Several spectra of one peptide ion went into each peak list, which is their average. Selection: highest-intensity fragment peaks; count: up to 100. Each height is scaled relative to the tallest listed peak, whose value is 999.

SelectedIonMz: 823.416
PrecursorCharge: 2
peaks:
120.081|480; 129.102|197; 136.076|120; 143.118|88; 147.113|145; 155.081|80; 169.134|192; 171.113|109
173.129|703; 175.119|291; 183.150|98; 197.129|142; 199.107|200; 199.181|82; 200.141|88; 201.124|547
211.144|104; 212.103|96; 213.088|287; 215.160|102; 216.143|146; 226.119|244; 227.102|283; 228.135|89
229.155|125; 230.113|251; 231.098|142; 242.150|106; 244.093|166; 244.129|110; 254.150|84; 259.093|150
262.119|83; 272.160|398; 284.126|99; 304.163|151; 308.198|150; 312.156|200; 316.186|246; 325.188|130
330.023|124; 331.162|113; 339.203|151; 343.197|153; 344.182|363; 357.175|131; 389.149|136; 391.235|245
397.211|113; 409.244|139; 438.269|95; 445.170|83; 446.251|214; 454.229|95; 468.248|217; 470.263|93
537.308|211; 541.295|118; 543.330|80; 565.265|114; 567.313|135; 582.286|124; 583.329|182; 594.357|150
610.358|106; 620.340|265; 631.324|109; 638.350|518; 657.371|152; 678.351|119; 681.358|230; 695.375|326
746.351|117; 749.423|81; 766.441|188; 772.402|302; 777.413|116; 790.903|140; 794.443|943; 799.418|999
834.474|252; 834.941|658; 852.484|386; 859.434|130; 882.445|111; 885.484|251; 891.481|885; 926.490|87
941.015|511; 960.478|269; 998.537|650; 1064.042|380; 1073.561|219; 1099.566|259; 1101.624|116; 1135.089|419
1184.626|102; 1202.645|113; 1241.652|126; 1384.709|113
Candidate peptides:
* FNPDVLTLDVEMPR - 0.90
Formula: C73H116N18O23S
Theoretical neutral mass: 1644.8181 Da
Intensity explained: 8%
Organism: Escherichia coli
Order not shown by the fragments: F1-N2, P3-V5, V10-P13
Explained peaks:
ion	m/z
imm. F	120.081
y(1)+	175.119
y(8)+	960.478
y(9)+	1073.561
y(7)+	859.434
y(6)+	746.351
y(12)+	1384.709
y(5)+	631.324
b(2)+	262.119

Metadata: The sample is from Escherichia coli. How were the ions fragmented? By HCD.